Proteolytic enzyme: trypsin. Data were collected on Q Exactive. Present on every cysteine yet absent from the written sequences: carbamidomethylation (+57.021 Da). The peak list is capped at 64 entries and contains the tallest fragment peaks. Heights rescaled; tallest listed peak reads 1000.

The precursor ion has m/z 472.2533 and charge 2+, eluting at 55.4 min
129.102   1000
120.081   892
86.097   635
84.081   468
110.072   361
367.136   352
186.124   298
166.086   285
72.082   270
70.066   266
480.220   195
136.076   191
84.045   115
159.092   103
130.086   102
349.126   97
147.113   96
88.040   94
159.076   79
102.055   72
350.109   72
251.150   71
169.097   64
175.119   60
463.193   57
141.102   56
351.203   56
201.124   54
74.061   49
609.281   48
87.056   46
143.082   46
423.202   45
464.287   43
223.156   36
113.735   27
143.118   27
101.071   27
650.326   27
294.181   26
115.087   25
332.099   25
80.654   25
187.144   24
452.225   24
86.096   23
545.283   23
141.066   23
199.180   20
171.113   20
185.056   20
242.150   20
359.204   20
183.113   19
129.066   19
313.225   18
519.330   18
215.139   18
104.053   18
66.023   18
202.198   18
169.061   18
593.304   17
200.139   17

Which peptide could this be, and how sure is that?
* DNHLLGKF (confidence 0.98)

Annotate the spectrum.
immonium K-NH3 at 84.081 | immonium L/I at 86.096 | immonium N at 87.056 | a1 at 88.040 | immonium H at 110.072 | immonium F at 120.081 | y1 at 166.086 | y2 at 294.181 | b3-H2O at 349.126 | b3-NH3 at 350.109 | y3 at 351.203 | b3 at 367.136 | a4 at 452.225 | b4-NH3 at 463.193 | y4 at 464.287 | b4 at 480.220 | b5 at 593.304 | b6 at 650.326

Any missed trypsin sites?
Missed sites: 1, after K7.

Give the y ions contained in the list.
y1, y2, y3 and y4.

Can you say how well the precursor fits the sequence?
-0.3 ppm, based on a calculated m/z of 472.2534.